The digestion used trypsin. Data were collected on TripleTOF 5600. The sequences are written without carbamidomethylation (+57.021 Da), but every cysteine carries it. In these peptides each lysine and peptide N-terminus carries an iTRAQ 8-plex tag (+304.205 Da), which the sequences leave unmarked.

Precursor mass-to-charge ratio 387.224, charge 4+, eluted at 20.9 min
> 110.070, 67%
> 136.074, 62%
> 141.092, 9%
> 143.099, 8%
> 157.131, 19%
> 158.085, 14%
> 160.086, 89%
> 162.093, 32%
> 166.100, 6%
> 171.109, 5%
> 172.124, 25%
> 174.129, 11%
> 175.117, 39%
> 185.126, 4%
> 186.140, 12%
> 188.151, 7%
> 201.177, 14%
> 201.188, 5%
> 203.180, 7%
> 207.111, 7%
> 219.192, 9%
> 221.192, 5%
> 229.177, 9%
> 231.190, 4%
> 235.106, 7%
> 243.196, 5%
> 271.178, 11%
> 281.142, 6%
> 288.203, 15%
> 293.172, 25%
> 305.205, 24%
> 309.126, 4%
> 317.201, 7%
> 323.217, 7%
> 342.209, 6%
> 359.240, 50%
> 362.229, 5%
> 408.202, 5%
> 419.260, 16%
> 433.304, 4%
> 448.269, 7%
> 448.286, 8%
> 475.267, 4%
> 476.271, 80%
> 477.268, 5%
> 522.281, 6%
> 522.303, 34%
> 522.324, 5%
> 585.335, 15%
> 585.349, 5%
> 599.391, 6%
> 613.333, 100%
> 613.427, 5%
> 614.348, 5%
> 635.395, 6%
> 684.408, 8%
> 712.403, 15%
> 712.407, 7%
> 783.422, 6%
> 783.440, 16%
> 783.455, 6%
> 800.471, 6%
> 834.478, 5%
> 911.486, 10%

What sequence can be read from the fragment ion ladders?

The precursor ion at m/z 387.224 carries charge 4+, so its neutral mass is 1544.867 Da.

For the y series, read from the C-terminus and start from water plus a proton (19.018):
y1 175.117: +156.099 = R
y2 288.203: +113.086 = L/I
y3 359.240: +71.037 = A
y4 522.303: +163.063 = Y
y5 635.395: +113.092 = L/I
y7 834.478: +199.083 = a gap consistent with A + Q
Taking the last y ion from MH+ leaves 711.40 = unidentified residues

Here is the b series, read from the N-terminus and starting from a proton (1.007):
b1 362.229: +361.222 = G with the terminal +304.21
b2 419.260: +57.031 = G
b3 476.271: +57.011 = G
b4 613.333: +137.062 = H
b5 712.403: +99.070 = V
b6 783.440: +71.037 = A
b7 911.486: +128.046 = Q

The peptide assignment is GGGHVAQIYAIR, for which the calculated mass is 1544.873 Da. The ladders do not distinguish L from I.

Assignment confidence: 99%
Explained peaks:
110.070: immonium H
136.074: immonium Y
175.117: y1+
207.111: internal YA-CO
235.106: internal YA
271.178: y2-NH3+
288.203: y2+
342.209: y3-NH3+
359.240: y3+
362.229: b1+
419.260: b2+
448.286: a3+
476.271: b3+
522.303: y4+
613.333: b4+
635.395: y5+
684.408: a5+
712.403: b5+
783.440: b6+
834.478: y7+
911.486: b7+